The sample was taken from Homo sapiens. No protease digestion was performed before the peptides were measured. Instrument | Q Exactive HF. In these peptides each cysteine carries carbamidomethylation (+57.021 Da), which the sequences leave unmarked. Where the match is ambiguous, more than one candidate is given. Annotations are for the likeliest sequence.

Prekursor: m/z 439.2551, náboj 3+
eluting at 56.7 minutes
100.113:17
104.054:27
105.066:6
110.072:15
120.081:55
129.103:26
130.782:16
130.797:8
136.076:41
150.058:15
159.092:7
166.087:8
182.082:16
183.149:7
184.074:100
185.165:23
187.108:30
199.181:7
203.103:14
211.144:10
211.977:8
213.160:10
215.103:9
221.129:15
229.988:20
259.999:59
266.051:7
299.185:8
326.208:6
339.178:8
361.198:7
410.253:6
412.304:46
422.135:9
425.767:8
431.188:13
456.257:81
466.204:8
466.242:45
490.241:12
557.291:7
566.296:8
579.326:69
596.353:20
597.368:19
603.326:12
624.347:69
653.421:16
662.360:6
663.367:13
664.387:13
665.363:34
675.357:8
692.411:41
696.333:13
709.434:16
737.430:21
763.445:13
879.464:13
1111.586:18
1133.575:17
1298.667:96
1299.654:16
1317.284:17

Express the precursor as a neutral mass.
First m/z − 1.00728, then × 3: 1314.743 Da.

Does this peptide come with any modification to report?
Negative.

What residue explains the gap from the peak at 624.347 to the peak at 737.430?
A difference of 113.083 is observed; it matches leucine or isoleucine (L/I), residue mass 113.084.

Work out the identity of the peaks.
456.257 → b4
579.326 → y4
624.347 → b6
466.242 → y3
136.076 → imm(Y)
692.411 → y5
737.430 → b7
596.353 → a6
182.082 → y1
709.434 → a7
763.445 → y6

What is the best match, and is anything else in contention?
RAVEPALLQRY (secure, 99%)

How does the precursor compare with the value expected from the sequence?
The expected m/z is 439.2542, making the error +2.0 ppm.

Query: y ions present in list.
y1, y3, y4, y5 and y6.